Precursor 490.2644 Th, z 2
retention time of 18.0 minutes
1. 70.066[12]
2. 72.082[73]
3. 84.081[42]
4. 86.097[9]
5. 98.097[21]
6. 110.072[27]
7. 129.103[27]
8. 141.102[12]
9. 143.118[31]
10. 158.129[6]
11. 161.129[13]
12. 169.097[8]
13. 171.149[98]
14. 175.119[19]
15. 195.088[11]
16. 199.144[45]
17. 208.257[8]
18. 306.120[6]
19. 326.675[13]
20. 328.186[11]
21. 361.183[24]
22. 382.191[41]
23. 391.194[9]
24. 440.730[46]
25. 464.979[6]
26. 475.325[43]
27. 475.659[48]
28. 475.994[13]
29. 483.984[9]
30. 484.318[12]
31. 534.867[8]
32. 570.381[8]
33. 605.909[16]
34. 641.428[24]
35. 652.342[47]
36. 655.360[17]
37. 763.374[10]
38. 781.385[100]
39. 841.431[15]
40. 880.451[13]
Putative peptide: VVEYKGER, near certain
Modified residues: none; Molecular formula: C43H70N12O14; Calculated mass: 978.5134 Da; Precursor error: +0.8 ppm; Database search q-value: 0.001; Neutral mass: 978.514 Da; Stretches of unproven order: Y4-K5, G6-E7
Annotated peaks: 175.12 -> y1 +R | 361.18 -> y3 +GE | 652.34 -> y5 +YK | 326.68 -> y5^2 | 781.39 -> y6 +E | 391.19 -> y6^2 | 880.45 -> y7 +V | 440.73 -> y7^2 | 199.14 -> b2 +VV | 328.19 -> b3 +E | 763.37 -> y6-H2O | 382.19 -> y6-H2O^2 | 171.15 -> a2 | 72.08 -> immonium V | 84.08 -> immonium K-NH3

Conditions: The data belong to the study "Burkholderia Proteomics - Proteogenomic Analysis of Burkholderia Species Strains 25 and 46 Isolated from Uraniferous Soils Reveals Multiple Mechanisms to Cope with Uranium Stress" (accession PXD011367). The sample comes from Burkholderia sp. H5.7(2011). Sample conditions: strain: SRS-46; genome: SAMN08567954; material: cells; treatment: untreated (no uranium); dose: 0 µM uranium; time: 1 day; medium: 4 M medium with 0.04% yeast extract. The proteins were cleaved with trypsin. Instrument: Q Exactive.